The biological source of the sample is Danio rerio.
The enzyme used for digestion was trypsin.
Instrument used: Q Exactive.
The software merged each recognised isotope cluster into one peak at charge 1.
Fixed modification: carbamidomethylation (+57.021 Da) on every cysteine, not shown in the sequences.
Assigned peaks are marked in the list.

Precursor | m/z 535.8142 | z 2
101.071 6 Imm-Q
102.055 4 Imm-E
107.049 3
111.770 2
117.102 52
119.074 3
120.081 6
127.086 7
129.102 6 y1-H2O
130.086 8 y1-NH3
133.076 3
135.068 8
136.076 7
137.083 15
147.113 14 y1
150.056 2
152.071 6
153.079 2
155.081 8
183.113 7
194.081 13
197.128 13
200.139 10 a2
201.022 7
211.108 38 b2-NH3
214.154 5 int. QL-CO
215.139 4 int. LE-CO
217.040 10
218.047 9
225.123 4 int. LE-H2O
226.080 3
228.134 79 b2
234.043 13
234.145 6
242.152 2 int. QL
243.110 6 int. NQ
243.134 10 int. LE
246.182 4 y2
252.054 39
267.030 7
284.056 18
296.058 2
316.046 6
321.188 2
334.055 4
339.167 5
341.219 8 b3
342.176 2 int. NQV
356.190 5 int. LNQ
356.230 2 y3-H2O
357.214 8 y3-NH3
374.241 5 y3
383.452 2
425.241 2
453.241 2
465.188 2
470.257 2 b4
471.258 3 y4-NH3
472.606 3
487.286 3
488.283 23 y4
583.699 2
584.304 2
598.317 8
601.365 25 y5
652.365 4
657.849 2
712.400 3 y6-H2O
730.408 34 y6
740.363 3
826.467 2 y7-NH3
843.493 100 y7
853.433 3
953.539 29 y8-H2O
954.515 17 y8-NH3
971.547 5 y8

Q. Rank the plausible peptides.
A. VQLELNQVK 0.99